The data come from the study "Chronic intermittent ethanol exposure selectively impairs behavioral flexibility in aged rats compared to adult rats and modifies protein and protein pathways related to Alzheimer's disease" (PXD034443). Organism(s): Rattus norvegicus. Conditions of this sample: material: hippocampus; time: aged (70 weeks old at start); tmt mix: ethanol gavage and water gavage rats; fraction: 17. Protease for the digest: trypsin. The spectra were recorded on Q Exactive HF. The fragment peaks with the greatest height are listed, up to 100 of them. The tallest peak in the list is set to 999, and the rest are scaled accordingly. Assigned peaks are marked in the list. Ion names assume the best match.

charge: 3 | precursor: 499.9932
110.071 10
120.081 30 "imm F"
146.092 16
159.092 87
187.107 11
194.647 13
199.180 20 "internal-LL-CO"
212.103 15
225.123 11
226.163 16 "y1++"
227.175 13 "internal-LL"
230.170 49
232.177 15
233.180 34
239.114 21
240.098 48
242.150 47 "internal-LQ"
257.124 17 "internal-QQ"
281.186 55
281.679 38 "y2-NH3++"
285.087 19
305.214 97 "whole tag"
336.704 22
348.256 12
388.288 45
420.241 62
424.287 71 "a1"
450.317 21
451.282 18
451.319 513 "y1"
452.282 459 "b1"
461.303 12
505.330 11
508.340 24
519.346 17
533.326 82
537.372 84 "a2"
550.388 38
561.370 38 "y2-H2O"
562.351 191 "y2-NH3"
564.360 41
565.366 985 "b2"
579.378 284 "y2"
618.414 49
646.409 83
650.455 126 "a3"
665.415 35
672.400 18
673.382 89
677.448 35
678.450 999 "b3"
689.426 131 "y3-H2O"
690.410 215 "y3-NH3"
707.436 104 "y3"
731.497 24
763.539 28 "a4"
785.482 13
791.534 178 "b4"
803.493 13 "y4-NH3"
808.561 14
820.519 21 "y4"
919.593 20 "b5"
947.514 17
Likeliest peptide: [TMTpro]-FLLLQQK[TMTpro] (very strong)
Elemental formula: C59[13C]14H122N12[15N]4O16
Calculated monoisotopic mass: 1496.9576 Da
Precursor mass error: +0.1 ppm
Matched intensity: 80%
Cleavages seen: 6 of 6
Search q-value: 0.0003
Protein's organism: Rattus norvegicus
Precursor neutral mass: 1496.958 Da
Residues whose order the peaks leave open: none